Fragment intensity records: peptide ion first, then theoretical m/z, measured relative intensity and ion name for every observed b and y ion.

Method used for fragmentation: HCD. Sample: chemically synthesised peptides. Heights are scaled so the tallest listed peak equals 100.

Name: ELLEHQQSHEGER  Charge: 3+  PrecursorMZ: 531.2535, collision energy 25
175.119 5 y1
243.134 29 b2
314.146 7 y5++
356.218 4 b3
357.662 4 y6++
361.183 8 y3
421.691 3 y7++
485.261 2 b4
485.720 9 y8++
490.226 9 y4
551.767 4 b9++
554.250 56 y9++
616.289 2 b10++
618.771 53 y10++
622.320 2 b5
627.284 6 y5
675.313 100 y11++
709.321 3 b12++
714.317 5 y6
731.855 5 y12++
750.378 1 b6
842.375 2 y7
878.437 1 b7
965.469 1 b8
970.434 2 y8

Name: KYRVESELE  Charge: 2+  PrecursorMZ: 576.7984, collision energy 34
148.060 63 y1
261.145 38 y2
338.692 3 b5++
382.208 6 b6++
446.730 49 b7++
448.267 5 b3
503.272 29 b8++
676.378 17 b5
763.410 8 b6
861.431 5 y7
892.452 100 b7
1005.536 19 b8
1024.495 13 y8

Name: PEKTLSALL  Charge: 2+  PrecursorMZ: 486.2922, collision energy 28
132.102 48 y1
227.103 11 b2
245.186 42 y2
328.684 3 b6++
355.198 38 b3
364.203 31 b7++
420.745 58 b8++
456.245 6 b4
569.329 11 b5
656.361 11 b6
727.398 100 b7
745.482 14 y7
840.483 48 b8
874.524 14 y8

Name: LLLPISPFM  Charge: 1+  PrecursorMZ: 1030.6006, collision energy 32
150.058 2 y1
227.175 44 b2
297.127 38 y2
340.259 10 b3
394.180 100 y3
437.312 15 b4
481.212 68 y4
550.396 2 b5
594.296 1 y5
637.428 4 b6
691.348 42 y6
804.432 9 y7

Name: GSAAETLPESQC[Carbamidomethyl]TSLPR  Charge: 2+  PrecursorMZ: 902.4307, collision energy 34
175.119 6 y1
216.098 3 b3
272.172 8 y2
287.135 6 b4
385.256 3 y3
472.288 3 y4
517.225 4 b6
587.780 7 y10++
630.309 2 b7
733.366 3 y6
861.425 3 y7
948.457 10 y8
1077.499 5 y9
1174.552 100 y10
1287.636 14 y11
1388.684 12 y12
1517.726 3 y13